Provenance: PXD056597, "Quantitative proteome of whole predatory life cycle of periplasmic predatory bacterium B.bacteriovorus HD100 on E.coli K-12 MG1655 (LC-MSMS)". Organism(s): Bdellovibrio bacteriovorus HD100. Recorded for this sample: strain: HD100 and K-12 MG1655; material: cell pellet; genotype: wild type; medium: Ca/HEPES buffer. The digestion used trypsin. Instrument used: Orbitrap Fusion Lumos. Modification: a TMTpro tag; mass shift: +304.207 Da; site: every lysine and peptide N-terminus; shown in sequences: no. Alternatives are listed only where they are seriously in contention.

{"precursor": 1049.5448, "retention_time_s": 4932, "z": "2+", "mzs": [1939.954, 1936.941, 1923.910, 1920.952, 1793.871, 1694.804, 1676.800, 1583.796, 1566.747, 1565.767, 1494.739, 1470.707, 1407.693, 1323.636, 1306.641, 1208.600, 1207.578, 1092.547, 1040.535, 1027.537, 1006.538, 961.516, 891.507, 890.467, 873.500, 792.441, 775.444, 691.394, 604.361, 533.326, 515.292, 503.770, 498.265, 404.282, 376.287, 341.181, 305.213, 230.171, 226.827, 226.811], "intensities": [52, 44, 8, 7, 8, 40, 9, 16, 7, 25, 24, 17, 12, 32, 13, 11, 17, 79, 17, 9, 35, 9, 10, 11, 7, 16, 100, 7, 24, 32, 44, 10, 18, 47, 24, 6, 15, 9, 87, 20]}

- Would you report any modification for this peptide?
  The answer is no.

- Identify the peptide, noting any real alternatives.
  VEASTVDMADFIPATAR [confident, 99%]

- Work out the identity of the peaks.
  775.444 y7+; 1092.547 y10+; 404.282 b1+; 515.292 y5+; 1694.804 y16+; 1006.538 b7+; 1323.636 b10+; 533.326 b2+; 1565.767 y15+; 604.361 b3+; 1494.739 y14+; 376.287 a1+; 498.265 y5-NH3+; 1207.578 y11+; 1470.707 b11+; 1040.535 precursor-H2O++; 1583.796 b12+; 792.441 b5+; 305.213 tag ion; 1306.641 y12+; 1407.693 y13+; 890.467 y8+; 1208.600 b9+; 891.507 b6+; 961.516 y9+; 1676.800 y16-H2O+; 691.394 b4+; 873.500 b6-H2O+; 341.181 int(PATA)